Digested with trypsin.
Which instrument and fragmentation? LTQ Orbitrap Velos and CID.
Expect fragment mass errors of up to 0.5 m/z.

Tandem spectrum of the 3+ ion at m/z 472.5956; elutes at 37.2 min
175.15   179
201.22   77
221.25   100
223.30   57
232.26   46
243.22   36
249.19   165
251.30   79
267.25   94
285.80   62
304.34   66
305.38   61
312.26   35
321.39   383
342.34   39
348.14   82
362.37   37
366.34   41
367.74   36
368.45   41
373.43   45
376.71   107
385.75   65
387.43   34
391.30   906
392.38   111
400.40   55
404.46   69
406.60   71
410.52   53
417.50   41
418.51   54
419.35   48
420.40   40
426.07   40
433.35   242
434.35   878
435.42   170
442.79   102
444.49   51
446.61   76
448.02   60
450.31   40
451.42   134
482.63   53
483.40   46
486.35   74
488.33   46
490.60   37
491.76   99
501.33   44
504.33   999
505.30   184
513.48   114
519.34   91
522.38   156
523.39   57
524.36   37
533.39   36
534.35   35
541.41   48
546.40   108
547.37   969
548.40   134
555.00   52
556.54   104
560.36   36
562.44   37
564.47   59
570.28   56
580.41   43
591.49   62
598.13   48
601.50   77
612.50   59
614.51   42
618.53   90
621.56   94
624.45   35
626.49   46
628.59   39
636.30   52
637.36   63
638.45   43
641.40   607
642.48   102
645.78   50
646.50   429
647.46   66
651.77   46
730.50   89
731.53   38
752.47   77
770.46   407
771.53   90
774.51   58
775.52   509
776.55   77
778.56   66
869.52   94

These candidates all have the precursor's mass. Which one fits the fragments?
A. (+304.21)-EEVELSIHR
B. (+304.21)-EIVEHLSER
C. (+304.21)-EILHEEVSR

B, (+304.21)-EIVEHLSER.

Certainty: very high, 99%
Ions assigned: y1 at 175.15, y5++ at 321.39, y6-H2O++ at 376.71, y3 at 391.30, y3 iso1 at 392.38, b1 at 434.35, y8++ at 491.76, y4 at 504.33, y4 iso1 at 505.30, b6++ at 513.48, a2 at 519.34, b2 at 547.37, b2 iso1 at 548.40, a3 at 618.53, b8++ at 621.56, y5 at 641.40, y5 iso1 at 642.48, b3 at 646.50, b3 iso1 at 647.46, y6 at 770.46, y6 iso1 at 771.53, b4 at 775.52, b4 iso1 at 776.55, y7 at 869.52